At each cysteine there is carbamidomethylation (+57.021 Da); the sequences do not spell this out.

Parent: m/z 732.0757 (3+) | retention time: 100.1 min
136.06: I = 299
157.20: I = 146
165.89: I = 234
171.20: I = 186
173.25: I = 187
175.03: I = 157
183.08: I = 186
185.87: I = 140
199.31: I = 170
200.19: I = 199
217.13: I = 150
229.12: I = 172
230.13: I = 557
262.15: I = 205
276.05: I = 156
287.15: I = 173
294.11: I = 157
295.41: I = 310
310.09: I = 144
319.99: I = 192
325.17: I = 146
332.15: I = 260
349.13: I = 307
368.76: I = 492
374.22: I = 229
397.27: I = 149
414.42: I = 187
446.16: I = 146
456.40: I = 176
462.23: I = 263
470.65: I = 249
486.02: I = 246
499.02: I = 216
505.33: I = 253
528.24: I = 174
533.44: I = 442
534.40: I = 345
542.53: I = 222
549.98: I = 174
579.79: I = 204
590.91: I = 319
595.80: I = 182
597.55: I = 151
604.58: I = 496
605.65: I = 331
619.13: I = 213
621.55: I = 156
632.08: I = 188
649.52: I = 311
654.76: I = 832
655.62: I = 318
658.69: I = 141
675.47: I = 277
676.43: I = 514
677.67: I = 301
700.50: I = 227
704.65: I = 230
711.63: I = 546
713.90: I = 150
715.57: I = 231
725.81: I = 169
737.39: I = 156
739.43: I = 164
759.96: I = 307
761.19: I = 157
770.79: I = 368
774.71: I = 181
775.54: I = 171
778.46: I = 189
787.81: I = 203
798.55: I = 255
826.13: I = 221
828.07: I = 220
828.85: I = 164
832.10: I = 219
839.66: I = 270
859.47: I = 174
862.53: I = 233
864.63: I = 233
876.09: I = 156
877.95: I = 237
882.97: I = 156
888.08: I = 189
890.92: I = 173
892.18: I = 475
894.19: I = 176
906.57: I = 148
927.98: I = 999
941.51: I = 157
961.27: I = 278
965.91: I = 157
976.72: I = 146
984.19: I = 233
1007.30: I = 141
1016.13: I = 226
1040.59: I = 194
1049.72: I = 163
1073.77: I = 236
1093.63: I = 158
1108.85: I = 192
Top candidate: LVLVSHTIEDAELVAAALSSR
Estimated confidence: 99%
Modifications: none
Precursor error: +2.2 ppm
Share of listed intensity explained: 16%
Backbone bonds with an ion: 10 of 20
Protein match: UvrABC system protein C (uvrC, A0AAX3WAI0)
Position in protein: 355-375
Species: Methylorubrum extorquens
Stretches of unproven order: L1-V4, S5-H6, T7-E12, S20-R21
Assignments: 654.76 is b12²⁺, 604.58 is y6, 533.44 is y5, 590.91 is y17³⁺, 649.52 is b6, 349.13 is y3, 675.47 is y7, 462.23 is y4, 262.15 is y2, 774.71 is y8, 157.20 is y1-H2O

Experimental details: The sample was obtained from Methylorubrum extorquens PA1. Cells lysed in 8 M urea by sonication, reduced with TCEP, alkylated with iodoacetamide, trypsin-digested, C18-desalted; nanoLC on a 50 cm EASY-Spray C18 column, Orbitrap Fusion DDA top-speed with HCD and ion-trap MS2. Recorded for this sample: strain: PA1; material: bacterial cells. The digesting enzyme was trypsin. Spectra were recorded on Orbitrap Fusion using HCD fragmentation. The fragment scans are low resolution (about ±0.5 m/z).